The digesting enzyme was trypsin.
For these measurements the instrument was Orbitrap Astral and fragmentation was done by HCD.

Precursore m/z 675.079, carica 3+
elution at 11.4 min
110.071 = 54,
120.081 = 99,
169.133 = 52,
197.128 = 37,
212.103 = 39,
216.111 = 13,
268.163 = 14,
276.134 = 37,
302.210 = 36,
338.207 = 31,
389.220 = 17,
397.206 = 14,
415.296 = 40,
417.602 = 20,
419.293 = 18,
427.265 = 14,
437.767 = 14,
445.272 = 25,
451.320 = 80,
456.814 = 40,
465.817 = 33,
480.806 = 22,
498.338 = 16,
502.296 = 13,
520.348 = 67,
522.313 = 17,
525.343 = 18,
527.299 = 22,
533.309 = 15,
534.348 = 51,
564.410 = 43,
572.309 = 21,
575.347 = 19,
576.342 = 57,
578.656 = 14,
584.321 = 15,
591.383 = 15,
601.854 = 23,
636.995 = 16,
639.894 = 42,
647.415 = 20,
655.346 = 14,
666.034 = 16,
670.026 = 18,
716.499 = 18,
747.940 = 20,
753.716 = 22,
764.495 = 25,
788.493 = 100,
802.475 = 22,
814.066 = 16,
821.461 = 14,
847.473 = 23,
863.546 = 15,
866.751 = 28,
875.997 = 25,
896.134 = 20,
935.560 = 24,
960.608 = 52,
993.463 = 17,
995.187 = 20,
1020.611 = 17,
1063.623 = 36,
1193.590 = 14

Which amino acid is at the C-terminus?
It is lysine (K).

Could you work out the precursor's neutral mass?
Computed: 2022.215 Da. Method: (m/z − 1.00728) × 3.

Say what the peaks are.
451.320 y1 +K[TMTpro]
564.410 y2 +L
764.495 y4 +AE
863.546 y5 +V
960.608 y6 +P
480.806 y6^2
576.342 b2 +[TMTpro]-R[Deamidated]N
338.207 b3^2 +V
788.493 b4 +I
935.560 b5 +F
1063.623 b6 +Q
647.415 a3
389.220 internal IFQ
397.206 internal PVAE
120.081 immonium F

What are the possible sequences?
[TMTpro]-R[Deamidated]NVIFQPVAELK[TMTpro] [fairly confident, 95%]